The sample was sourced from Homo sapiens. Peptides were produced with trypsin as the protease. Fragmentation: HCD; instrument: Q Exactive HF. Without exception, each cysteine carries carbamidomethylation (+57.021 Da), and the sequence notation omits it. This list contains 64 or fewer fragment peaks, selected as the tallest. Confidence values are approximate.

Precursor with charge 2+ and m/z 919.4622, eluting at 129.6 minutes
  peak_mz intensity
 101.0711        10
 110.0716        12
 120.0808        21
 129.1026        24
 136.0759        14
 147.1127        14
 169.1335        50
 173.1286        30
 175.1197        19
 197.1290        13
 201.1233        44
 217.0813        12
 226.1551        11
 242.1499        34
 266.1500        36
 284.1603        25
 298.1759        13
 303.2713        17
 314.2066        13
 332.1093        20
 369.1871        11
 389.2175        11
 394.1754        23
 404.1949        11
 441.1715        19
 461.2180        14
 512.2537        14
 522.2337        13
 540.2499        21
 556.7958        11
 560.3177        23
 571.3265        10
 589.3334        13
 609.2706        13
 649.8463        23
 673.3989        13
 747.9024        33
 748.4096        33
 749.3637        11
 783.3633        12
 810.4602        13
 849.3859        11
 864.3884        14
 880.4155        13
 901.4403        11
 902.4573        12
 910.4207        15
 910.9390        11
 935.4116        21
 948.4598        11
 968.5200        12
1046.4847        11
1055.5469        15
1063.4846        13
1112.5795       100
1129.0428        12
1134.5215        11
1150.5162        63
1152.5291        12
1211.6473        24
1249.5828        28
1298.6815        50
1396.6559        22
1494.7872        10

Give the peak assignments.
y10+ 1150.5162 | b12-H2O+ 1298.6815 | b2+ 201.1233 | a2+ 173.1286 | y11+ 1249.5828 | y1-H2O+ 129.1026 | y3+ 394.1754 | y12+ 1396.6559 | immonium F 120.0808 | y7+ 864.3884 | y1+ 147.1127 | b5+ 589.3334 | b3+ 314.2066 | y4+ 522.2337 | y9+ 1063.4846 | parent-NH3++ 910.9390 | int(LQF) 389.2175 | y6+ 749.3637 | b5-H2O+ 571.3265 | immonium Q 101.0711

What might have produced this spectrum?
* TVLQFVSQADNIQSCK [firm]